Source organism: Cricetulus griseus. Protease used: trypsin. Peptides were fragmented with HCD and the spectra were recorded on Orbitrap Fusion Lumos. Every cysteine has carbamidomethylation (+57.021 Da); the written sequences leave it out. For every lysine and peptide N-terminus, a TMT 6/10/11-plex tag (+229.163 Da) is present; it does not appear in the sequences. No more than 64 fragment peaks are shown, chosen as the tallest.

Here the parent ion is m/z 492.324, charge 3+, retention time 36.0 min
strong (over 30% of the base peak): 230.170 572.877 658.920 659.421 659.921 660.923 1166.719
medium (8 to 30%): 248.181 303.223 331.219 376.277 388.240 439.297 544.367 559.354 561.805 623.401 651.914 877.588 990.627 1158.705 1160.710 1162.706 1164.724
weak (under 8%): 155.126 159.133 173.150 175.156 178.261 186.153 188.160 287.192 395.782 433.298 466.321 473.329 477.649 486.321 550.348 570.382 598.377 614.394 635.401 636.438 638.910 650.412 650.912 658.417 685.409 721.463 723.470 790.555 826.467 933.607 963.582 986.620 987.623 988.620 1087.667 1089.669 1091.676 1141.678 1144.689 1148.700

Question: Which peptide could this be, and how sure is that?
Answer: TGPLSGKK
Est. probability: 0.99

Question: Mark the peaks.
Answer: 230.170 is intact tag; 303.223 is a1; 331.219 is b1; 376.277 is y1; 388.240 is b2; 395.782 is y3^2+; 439.297 is y4^2+; 486.321 is prec-H2O^3+; 544.367 is y6^2+; 550.348 is b7^2+; 570.382 is a4; 572.877 is y7^2+; 598.377 is b4; 685.409 is b5; 790.555 is y3; 877.588 is y4

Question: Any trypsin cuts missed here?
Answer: 1 left uncut: after K7.

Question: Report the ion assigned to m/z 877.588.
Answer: What appears at m/z 877.588 is y4, namely the last 4 residues (SGKK), charge 1+.